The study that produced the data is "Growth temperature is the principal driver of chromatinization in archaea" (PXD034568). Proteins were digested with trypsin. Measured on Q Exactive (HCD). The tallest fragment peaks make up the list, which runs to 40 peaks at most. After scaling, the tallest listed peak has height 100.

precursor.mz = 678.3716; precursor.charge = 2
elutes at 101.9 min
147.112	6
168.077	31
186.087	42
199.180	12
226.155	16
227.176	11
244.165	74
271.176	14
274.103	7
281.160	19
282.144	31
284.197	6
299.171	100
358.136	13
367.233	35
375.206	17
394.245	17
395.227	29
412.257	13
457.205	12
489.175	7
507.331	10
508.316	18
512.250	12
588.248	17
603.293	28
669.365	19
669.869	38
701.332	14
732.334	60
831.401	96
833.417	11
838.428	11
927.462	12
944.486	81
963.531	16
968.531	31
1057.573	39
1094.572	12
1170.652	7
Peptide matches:
  QGLLLVENNMPK - 99%
PTMs: none; Intensity explained: 83%; Protein match: Signal recognition particle 19 kDa protein (srp19, R9T564); Residues: 69-80; Stretches of unproven order: Q1-G2
Matched peaks: 147.11 is y1; 168.08 is b2-H2O; 186.09 is b2; 199.18 is internal-LL-CO; 226.16 is y2-H2O; 227.18 is internal-LL; 244.17 is y2; 271.18 is a3; 281.16 is b3-H2O; 282.14 is b3-NH3; 284.20 is internal-GLL; 299.17 is b3; 358.14 is internal-ENN; 375.21 is y3; 394.25 is b4-H2O; 395.23 is b4-NH3; 412.26 is b4; 457.21 is internal-VENN; 489.18 is internal-ENNM; 507.33 is b5-H2O; 508.32 is b5-NH3; 603.29 is y5; 669.37 is precursor-H2O²⁺; 732.33 is y6; 831.40 is y7; 927.46 is y8-NH3; 944.49 is y8; 963.53 is b9-H2O; 1057.57 is y9; 1094.57 is b10-H2O; 1170.65 is y10